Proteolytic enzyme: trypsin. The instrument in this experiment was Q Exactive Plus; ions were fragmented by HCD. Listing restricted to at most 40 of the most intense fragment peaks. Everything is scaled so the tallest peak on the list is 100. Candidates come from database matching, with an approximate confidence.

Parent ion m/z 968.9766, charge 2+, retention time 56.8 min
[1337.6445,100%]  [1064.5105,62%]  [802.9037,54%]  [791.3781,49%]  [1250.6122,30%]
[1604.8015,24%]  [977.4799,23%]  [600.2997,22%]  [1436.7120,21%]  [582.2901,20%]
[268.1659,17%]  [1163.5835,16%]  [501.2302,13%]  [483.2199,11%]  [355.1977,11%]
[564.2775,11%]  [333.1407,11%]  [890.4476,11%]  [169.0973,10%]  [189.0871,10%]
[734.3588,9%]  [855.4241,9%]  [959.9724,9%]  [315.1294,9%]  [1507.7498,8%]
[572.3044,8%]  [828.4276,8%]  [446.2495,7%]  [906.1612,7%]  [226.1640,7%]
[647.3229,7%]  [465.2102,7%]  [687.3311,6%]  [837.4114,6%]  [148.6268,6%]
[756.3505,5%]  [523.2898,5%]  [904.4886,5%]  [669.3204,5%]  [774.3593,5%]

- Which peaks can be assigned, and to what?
  - 226.1640: y2+
- 446.2495: y4+
- 647.3229: y6+
- 734.3588: y7+
- 791.3781: y8+
- 890.4476: y9+
- 977.4799: y10+
- 1064.5105: y11+
- 1163.5835: y12+
- 582.2901: y12++
- 1250.6122: y13+
- 1337.6445: y14+
- 669.3204: y14++
- 1436.7120: y15+
- 1507.7498: y16+
- 1604.8015: y17+
- 802.9037: y17++
- 189.0871: b2+
- 333.1407: b4+
- 501.2302: b6+
- 600.2997: b7+
- 687.3311: b8+
- 774.3593: b9+
- 837.4114: y18-H2O++
- 315.1294: b4-H2O+
- 483.2199: b6-H2O+
- 756.3505: b9-H2O+
- 855.4241: b10-H2O+
- 572.3044: a7+
- 959.9724: parent-H2O++
- 169.0973: PA internal
- 268.1659: PAV internal
- 355.1977: SPAV internal

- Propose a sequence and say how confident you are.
  1. STGSPAVSSVSSVGSSNGYAK(+8.01) (confident)

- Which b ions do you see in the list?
  b2, b4, b6, b7, b8 and b9.